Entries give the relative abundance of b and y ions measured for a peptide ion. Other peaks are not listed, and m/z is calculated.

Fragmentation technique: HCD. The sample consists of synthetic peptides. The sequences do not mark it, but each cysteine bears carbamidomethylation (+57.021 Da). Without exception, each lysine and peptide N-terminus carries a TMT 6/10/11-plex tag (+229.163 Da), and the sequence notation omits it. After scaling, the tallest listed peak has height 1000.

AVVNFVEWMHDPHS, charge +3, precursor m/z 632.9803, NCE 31
(243.109, 200) [y2]
(296.627, 40) [y5++]
(301.207, 30) [b1]
(340.162, 1000) [y3]
(362.148, 30) [y6++]
(400.276, 130) [b2]
(455.188, 150) [y4]
(499.344, 160) [b3]
(519.709, 40) [y8++]
(569.243, 20) [y9++]
(592.247, 230) [y5]
(613.387, 810) [b4]
(721.876, 60) [b10++]
(723.288, 150) [y6]
(760.456, 660) [b5]
(779.390, 980) [b11++]
(827.916, 80) [b12++]
(859.524, 160) [b6]
(909.367, 140) [y7]
(988.567, 350) [b7]
(1038.410, 170) [y8]
(1137.478, 20) [y9]
(1174.646, 70) [b8]
(1305.686, 40) [b9]

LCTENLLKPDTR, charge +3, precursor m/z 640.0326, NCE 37
(175.119, 90) [y1]
(276.167, 1000) [y2]
(343.254, 70) [b1]
(479.798, 10) [y6++]
(488.246, 80) [y4]
(503.285, 50) [b2]
(593.361, 30) [y8++]
(604.333, 30) [b3]
(708.406, 10) [y10++]
(715.926, 210) [b8++]
(733.375, 60) [b4]
(788.422, 50) [y11++]
(821.966, 620) [b10++]
(847.418, 100) [b5]
(872.489, 50) [b11++]
(958.588, 20) [y6]
(960.502, 70) [b6]
(1073.586, 50) [b7]
(1185.715, 10) [y8]
(1415.806, 10) [y10]

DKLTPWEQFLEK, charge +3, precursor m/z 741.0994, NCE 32
(309.705, 10) [y3++]
(345.197, 110) [b1]
(351.731, 50) [b2++]
(376.276, 310) [y1]
(408.273, 130) [b3++]
(447.268, 10) [y5++]
(458.797, 700) [b4++]
(505.318, 520) [y2]
(507.323, 50) [b5++]
(600.363, 350) [b6++]
(604.829, 10) [y7++]
(618.402, 570) [y3]
(653.356, 220) [y8++]
(664.884, 790) [b7++]
(702.455, 30) [b2]
(703.880, 20) [y9++]
(728.914, 1000) [b8++]
(765.471, 530) [y4]
(802.448, 540) [b9++]
(815.539, 80) [b3]
(858.990, 210) [b10++]
(893.529, 320) [y5]
(916.587, 290) [b4]
(923.511, 130) [b11++]
(939.050, 110) [y11++]
(1022.572, 220) [y6]
(1199.719, 50) [b6]
(1208.651, 60) [y7]
(1305.704, 240) [y8]
(1328.761, 80) [b7]
(1406.752, 30) [y9]
(1456.820, 20) [b8]

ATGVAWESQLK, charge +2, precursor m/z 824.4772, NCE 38
(301.207, 700) [b1]
(376.276, 1000) [y1]
(402.255, 400) [b2]
(459.276, 810) [b3]
(489.360, 480) [y2]
(558.345, 890) [b4]
(617.418, 200) [y3]
(629.382, 910) [b5]
(704.450, 520) [y4]
(815.461, 440) [b6]
(833.493, 270) [y5]
(944.504, 300) [b7]
(1019.572, 210) [y6]
(1031.536, 120) [b8]
(1090.609, 220) [y7]
(1159.594, 120) [b9]
(1189.678, 30) [y8]
(1246.699, 80) [y9]
(1272.679, 70) [b10]
(1347.747, 70) [y10]

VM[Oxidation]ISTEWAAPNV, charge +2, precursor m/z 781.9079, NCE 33
(232.129, 180) [y2]
(329.182, 1000) [y3]
(400.219, 100) [y4]
(476.274, 30) [b2]
(589.358, 40) [b3]
(676.390, 70) [b4]
(777.438, 50) [b5]
(906.480, 320) [b6]
(1092.560, 120) [b7]
(1163.597, 320) [b8]
(1234.634, 430) [b9]

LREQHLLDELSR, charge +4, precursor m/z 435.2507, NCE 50
(175.119, 1000) [y1]
(250.181, 430) [b2++]
(262.151, 630) [y2]
(314.703, 440) [b3++]
(343.254, 350) [b1]
(375.235, 380) [y3]
(378.732, 510) [b4++]
(447.261, 210) [b5++]
(499.355, 70) [b2]
(503.803, 20) [b6++]
(504.278, 360) [y4]
(619.305, 250) [y5]
(620.320, 60) [y10++]
(628.398, 460) [b3]
(732.389, 40) [y6]
(756.457, 420) [b4]
(893.515, 40) [b5]

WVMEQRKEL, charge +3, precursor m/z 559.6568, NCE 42
(132.102, 60) [y1]
(387.755, 30) [y4++]
(416.250, 800) [b1]
(451.785, 660) [y5++]
(515.318, 1000) [b2]
(530.284, 80) [b6++]
(581.826, 70) [y7++]
(618.402, 260) [y3]
(631.360, 190) [y8++]
(646.358, 450) [b3]
(775.401, 330) [b4]
(903.460, 60) [b5]
(1031.605, 20) [y6]
(1059.561, 30) [b6]
(1162.645, 40) [y7]
(1261.714, 40) [y8]